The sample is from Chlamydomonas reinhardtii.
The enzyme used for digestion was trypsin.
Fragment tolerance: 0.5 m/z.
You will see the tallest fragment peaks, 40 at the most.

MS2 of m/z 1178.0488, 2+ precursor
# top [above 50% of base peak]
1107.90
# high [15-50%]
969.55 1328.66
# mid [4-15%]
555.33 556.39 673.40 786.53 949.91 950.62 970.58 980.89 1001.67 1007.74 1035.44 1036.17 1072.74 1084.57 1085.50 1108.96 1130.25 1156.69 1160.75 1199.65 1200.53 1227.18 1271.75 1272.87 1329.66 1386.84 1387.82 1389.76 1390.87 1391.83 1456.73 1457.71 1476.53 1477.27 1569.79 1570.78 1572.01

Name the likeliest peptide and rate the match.
1) IVEDSEILKEDDNNWPAPDR | 99%

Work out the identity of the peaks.
555.33 (y5), 556.39 (y5 13C), 673.40 (b6), 786.53 (b7), 949.91 (y16²⁺ or b16²⁺), 969.55 (y8), 970.58 (y8 13C), 1007.74 (y17²⁺), 1084.57 (y9), 1156.69 (b10), 1199.65 (y10), 1200.53 (y10 13C), 1271.75 (b11), 1272.87 (b11 13C), 1328.66 (y11), 1329.66 (y11 13C), 1386.84 (b12), 1387.82 (b12 13C), 1456.73 (y12), 1457.71 (y12 13C), 1569.79 (y13), 1570.78 (y13 13C)

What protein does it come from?
Uncharacterized protein (CHLRE_09g392692v5, A8J073), residues 63 to 82.

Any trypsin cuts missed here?
Missed cleavage count: 1; located after K9.

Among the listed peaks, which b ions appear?
b6, b7, b10, b11 and b12.